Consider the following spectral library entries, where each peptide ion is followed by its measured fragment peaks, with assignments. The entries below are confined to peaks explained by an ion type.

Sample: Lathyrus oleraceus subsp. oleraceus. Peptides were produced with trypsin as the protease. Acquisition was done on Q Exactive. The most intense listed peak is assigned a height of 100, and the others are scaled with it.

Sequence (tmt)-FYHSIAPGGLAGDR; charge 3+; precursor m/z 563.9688
110.072  76% = imm(H)
120.081  4% = imm(F)
136.076  10% = imm(Y)
155.081  13% = internal-PG
158.092  6% = y1-NH3
171.113  4% = internal-GL
175.119  35% = y1
212.103  18% = internal-PGG
230.170  75% = tag ion
283.140  3% = internal-APGG
349.243  17% = a1
377.239  51% = b1
396.224  6% = internal-PGGLA
401.178  4% = y4-NH3
418.205  7% = y4
512.307  16% = a2
540.302  100% = b2
588.311  13% = y6
645.331  42% = y7
649.366  61% = a3
677.362  77% = b3
724.373  5% = y8-H2O
736.398  24% = a4
742.384  41% = y8
746.381  65% = b4-H2O
764.392  60% = b4
813.420  18% = y9
877.475  4% = b5
Est. probability: 99%

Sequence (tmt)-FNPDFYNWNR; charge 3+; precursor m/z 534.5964
120.081  55% = imm(F)
136.076  46% = imm(Y)
158.093  6% = y1-NH3
175.119  19% = y1
185.092  5% = internal-PD-CO
212.103  3% = internal-NP
213.087  10% = internal-PD
230.170  48% = tag ion
272.135  12% = y2-NH3
273.135  6% = internal-NW-CO
289.162  9% = y2
301.130  4% = internal-NW
349.244  14% = a1
377.238  38% = b1
458.215  3% = y3-NH3
463.287  22% = a2
475.241  17% = y3
491.282  100% = b2
572.257  10% = y4-NH3
589.284  29% = y4
686.334  3% = b4-NH3
703.361  65% = b4
752.347  21% = y5
822.435  5% = a5
850.432  5% = b5
899.415  11% = y6
Est. probability: 99%

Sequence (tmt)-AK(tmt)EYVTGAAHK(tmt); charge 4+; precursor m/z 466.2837
110.072  60% = imm(H)
136.076  13% = imm(Y)
209.104  4% = internal-AH
230.170  67% = tag ion
273.212  4% = a1
292.689  4% = y3++
301.208  4% = b1
376.275  88% = y1
513.335  72% = y2
584.372  8% = y3
630.469  6% = a2
712.427  7% = y5
759.511  17% = a3
787.510  72% = b3
813.477  4% = y6
922.577  33% = a4
950.569  100% = b4
1021.645  32% = a5
1049.640  41% = b5
1122.696  7% = a6
1132.677  9% = b6-H2O
1150.688  37% = b6
1179.710  9% = a7
1189.697  18% = b7-H2O
1207.708  87% = b7
1250.751  23% = a8
1278.747  19% = b8
Est. probability: 99%

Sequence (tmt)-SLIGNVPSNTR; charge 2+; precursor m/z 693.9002
112.087  5% = imm(R-NH3)
158.092  7% = y1-NH3
175.119  28% = y1
230.170  100% = tag ion
289.207  18% = a1
317.202  37% = b1
402.292  17% = a2
430.286  22% = b2
515.376  7% = a3
543.372  15% = b3
557.268  18% = y5-NH3
574.295  13% = y5
600.392  11% = b4
686.440  9% = a5
714.434  53% = b5
785.510  9% = a6
813.504  16% = b6
844.431  19% = y8
957.513  14% = y9
1386.785  65% = p
Est. probability: 99%

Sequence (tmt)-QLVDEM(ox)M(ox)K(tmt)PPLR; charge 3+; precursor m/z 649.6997
175.119  36% = y1
230.170  100% = tag ion
330.233  14% = a1
358.227  22% = b1
420.287  5% = y5++
465.281  15% = y4-NH3
471.311  29% = b2
482.309  14% = y4
542.385  5% = a3
570.383  12% = b3
685.408  40% = b4
814.452  15% = b5
Est. probability: 99%